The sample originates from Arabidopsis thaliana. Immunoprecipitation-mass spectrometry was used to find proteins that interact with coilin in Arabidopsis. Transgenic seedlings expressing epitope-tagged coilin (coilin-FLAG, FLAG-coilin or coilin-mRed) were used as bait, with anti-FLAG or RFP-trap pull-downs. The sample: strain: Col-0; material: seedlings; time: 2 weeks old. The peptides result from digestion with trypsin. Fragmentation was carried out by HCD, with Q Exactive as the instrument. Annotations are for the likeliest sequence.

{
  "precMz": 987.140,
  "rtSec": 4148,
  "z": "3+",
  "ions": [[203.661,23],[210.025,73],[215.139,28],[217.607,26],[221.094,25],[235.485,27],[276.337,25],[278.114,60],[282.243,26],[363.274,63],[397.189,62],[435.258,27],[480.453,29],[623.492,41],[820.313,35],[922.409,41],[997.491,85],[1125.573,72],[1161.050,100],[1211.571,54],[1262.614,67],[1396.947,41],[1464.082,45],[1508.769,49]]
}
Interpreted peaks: 215.14 [IT internal], 221.09 [b2], 278.11 [b3], 997.49 [y9], 1125.57 [y10], 1161.05 [y21++], 1211.57 [y22++], 1262.61 [y11], 1508.77 [y13]
Proposed sequence: GYGFITPDDGSVELFVHQSSIVSEGYR
Chance of being right: 90%
Molecular formula: C133H195N33O44; Calculated mass: 2958.4036 Da; Share of listed intensity explained: 48%; Backbone bonds with an ion: 8 of 26; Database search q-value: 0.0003; Precursor neutral mass: 2958.398 Da; Residues whose order the peaks leave open: G1-Y2, F4-I5, P7-L14, F15-V16, S19-R27